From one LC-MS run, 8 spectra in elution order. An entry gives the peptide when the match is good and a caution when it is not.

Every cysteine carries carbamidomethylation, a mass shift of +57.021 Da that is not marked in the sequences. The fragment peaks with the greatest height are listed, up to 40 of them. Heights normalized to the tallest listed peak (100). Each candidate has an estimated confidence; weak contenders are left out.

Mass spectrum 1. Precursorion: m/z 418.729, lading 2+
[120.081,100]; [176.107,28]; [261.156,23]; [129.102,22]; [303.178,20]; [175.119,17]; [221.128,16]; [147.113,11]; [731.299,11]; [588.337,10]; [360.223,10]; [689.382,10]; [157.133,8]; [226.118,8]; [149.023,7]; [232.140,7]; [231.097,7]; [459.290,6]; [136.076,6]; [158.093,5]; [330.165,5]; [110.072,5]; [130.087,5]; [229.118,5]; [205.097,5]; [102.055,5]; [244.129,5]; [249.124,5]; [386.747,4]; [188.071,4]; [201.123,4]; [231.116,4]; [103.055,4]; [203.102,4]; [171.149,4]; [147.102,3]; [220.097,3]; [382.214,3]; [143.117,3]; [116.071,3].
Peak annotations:
m/z 147.113: y1+
m/z 261.156: y2+
m/z 360.223: y3+
m/z 459.290: y4+
m/z 588.337: y5+
m/z 689.382: y6+
m/z 249.124: b2+
m/z 129.102: y1-H2O+
m/z 130.087: y1-NH3+
m/z 244.129: y2-NH3+
m/z 231.116: b2-H2O+
m/z 221.128: a2+
m/z 201.123: int(EV-CO)
m/z 203.102: int(TE-CO)
m/z 229.118: int(EV)
m/z 231.097: int(TE)
m/z 330.165: int(TEV)
m/z 102.055: imm. E
m/z 120.081: imm. F
Suggested sequence: FTEVVNK (high, 98%)
Cleavages seen: 6 of 6

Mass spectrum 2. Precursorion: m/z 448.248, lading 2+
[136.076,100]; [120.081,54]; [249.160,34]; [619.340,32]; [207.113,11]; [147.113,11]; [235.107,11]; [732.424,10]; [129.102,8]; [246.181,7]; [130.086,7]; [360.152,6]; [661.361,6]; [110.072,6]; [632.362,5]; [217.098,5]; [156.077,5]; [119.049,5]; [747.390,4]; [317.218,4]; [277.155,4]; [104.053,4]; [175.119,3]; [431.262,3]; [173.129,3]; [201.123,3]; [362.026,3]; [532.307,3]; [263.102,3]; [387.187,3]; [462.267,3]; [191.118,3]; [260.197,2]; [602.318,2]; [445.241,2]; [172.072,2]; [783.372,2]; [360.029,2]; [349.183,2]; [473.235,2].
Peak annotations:
m/z 147.113: y1+
m/z 260.197: y2+
m/z 317.218: y3+
m/z 431.262: y4+
m/z 532.307: y5+
m/z 619.340: y6+
m/z 732.424: y7+
m/z 277.155: b2+
m/z 129.102: y1-H2O+
m/z 130.086: y1-NH3+
m/z 602.318: y6-NH3+
m/z 249.160: a2+
m/z 172.072: int(NG)
m/z 173.129: int(LS-CO)
m/z 201.123: int(LS)
m/z 360.152: int(STNG)
m/z 136.076: imm. Y
Suggested sequence: YLSTNGLK (high, 99%)
Cleavages seen: 7 of 7

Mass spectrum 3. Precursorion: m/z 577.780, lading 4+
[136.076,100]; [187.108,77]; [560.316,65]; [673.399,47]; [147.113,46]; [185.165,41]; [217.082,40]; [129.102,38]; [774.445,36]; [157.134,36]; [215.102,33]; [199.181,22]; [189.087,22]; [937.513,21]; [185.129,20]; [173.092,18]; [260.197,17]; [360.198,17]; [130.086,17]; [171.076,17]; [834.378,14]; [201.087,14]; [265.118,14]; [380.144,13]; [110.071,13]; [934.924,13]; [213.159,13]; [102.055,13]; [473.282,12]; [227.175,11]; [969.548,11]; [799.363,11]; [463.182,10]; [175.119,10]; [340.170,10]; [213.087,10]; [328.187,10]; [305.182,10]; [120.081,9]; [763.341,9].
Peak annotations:
m/z 147.113: y1+
m/z 305.182: y3+
m/z 763.341: y12++
m/z 834.378: y14++
m/z 215.102: b2+
m/z 328.187: b3+
m/z 129.102: y1-H2O+
m/z 130.086: y1-NH3+
m/z 187.108: a2+
m/z 102.055: imm. E
m/z 110.071: imm. H
m/z 136.076: imm. Y
Suggested sequence: DVLLAEAANCHYHVCHISAK (fairly high, 90%)
Cleavages seen: 6 of 19
Probable second peptide in the scan: TDYTLSIANR, charge 2, m/z 577.30; its peaks: y1+ 175.119, b2+ 217.082, y3+ 360.198, b3+ 380.144, y4+ 473.282, y5+ 560.316, y6+ 673.399, y7+ 774.445, y8+ 937.513

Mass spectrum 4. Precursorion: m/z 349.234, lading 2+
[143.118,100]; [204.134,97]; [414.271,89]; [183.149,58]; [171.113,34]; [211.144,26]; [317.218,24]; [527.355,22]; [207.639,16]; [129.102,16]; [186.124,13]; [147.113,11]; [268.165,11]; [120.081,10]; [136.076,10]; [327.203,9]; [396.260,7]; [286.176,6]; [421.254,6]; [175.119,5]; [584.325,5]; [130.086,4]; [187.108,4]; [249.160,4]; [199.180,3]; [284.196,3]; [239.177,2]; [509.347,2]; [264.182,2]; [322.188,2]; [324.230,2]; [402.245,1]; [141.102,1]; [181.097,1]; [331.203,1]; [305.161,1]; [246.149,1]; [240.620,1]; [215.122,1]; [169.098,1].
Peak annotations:
m/z 147.113: y1+
m/z 204.134: y2+
m/z 317.218: y3+
m/z 414.271: y4+
m/z 207.639: y4++
m/z 527.355: y5+
m/z 264.182: y5++
m/z 171.113: b2+
m/z 284.196: b3+
m/z 129.102: y1-H2O+
m/z 130.086: y1-NH3+
m/z 186.124: y2-H2O+
m/z 187.108: y2-NH3+
m/z 396.260: y4-H2O+
m/z 143.118: a2+
m/z 183.149: int(IP-CO)
m/z 211.144: int(IP)
m/z 268.165: int(PIG)
m/z 324.230: int(LIP)
Suggested sequence: GLIPIGK (medium, 75%)

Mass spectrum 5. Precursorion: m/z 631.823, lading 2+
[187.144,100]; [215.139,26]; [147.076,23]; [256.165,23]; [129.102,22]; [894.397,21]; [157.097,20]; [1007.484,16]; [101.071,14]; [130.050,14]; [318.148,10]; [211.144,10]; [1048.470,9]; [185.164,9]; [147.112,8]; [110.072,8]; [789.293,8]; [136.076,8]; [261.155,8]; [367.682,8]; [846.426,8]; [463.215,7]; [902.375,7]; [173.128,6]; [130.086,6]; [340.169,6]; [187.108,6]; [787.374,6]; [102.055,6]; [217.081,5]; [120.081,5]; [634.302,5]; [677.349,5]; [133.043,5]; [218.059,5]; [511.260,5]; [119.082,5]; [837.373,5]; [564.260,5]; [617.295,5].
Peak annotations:
m/z 147.112: y1+
m/z 261.155: y2+
m/z 463.215: y4+
m/z 564.260: y5+
m/z 677.349: y6+
m/z 837.373: y7+
m/z 894.397: y8+
m/z 1007.484: y9+
m/z 157.097: b2+
m/z 256.165: b3+
m/z 130.086: y1-NH3+
m/z 129.102: a2+
m/z 133.043: imm. C(cam)
Suggested sequence: GVVLGCLTSDNK (high, 99%)
Cleavages seen: 9 of 11

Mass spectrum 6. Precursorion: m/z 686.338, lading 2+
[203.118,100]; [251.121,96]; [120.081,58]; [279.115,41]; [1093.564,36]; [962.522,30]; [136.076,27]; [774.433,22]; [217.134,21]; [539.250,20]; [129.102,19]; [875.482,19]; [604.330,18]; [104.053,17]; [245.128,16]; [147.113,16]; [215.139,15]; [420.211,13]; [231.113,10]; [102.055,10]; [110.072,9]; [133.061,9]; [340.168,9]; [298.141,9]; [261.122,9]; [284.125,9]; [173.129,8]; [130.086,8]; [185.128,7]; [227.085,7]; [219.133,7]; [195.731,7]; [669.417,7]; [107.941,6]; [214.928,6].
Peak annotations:
m/z 147.113: y1+
m/z 420.211: y4+
m/z 604.330: y6+
m/z 774.433: y8+
m/z 875.482: y9+
m/z 962.522: y10+
m/z 1093.564: y11+
m/z 279.115: b2+
m/z 129.102: y1-H2O+
m/z 130.086: y1-NH3+
m/z 251.121: a2+
m/z 185.128: int(IA)
m/z 102.055: imm. E
m/z 104.053: imm. M
m/z 120.081: imm. F
Suggested sequence: FMMSTGIALSGEK (high, 98%)
Cleavages seen: 7 of 12

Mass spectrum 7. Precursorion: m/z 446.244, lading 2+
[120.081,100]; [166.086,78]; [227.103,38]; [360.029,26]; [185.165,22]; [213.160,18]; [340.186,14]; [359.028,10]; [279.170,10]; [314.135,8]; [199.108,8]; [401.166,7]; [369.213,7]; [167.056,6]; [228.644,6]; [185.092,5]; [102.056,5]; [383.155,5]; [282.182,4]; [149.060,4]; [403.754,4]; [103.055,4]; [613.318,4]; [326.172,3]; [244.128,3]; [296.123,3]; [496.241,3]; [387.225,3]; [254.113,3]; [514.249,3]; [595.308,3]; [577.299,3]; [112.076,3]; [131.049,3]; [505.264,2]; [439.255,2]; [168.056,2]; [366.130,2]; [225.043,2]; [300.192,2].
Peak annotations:
m/z 166.086: y1+
m/z 279.170: y2+
m/z 505.264: y4+
m/z 213.160: b2+
m/z 300.192: b3+
m/z 387.225: b4+
m/z 613.318: b6+
m/z 282.182: b3-H2O+
m/z 369.213: b4-H2O+
m/z 595.308: b6-H2O+
m/z 185.165: a2+
m/z 185.092: int(SP)
m/z 199.108: int(PE-CO)
m/z 227.103: int(PE)
m/z 296.123: int(SPE-H2O)
m/z 314.135: int(SPE)
m/z 340.186: int(PEL)
m/z 401.166: int(SSPE)
m/z 102.056: imm. E
m/z 120.081: imm. F
Suggested sequence: VLSSPELF (fairly high, 85%)
Cleavages seen: 5 of 7

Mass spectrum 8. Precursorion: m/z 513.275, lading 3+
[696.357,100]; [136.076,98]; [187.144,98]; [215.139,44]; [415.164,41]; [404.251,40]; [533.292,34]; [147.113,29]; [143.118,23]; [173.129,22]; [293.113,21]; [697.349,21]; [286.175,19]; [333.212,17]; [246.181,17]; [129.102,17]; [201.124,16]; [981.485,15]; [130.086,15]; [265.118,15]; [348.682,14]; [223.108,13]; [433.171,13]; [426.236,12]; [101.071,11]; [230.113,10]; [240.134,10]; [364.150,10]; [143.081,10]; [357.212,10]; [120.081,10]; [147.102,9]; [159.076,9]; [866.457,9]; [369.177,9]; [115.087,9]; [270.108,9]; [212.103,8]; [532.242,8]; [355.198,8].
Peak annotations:
m/z 147.113: y1+
m/z 246.181: y2+
m/z 333.212: y3+
m/z 404.251: y4+
m/z 533.292: y5+
m/z 696.357: y6+
m/z 348.682: y6++
m/z 866.457: y8+
m/z 981.485: y9+
m/z 215.139: b2+
m/z 286.175: b3+
m/z 357.212: b4+
m/z 129.102: y1-H2O+
m/z 130.086: y1-NH3+
m/z 426.236: b5-H2O+
m/z 187.144: a2+
m/z 115.087: int(AA-CO)
m/z 143.081: int(AA)
m/z 159.076: int(AS)
m/z 173.129: int(SI-CO)
m/z 201.124: int(SI)
m/z 212.103: int(AAS-H2O)
m/z 230.113: int(AAS)
m/z 265.118: int(YE-CO)
m/z 293.113: int(YE)
m/z 364.150: int(YEA)
m/z 136.076: imm. Y
Suggested sequence: TLAASIDGIYEASVK (high, 99%)
Cleavages seen: 11 of 14

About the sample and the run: The digesting enzyme was trypsin. Acquired on Q Exactive HF with HCD.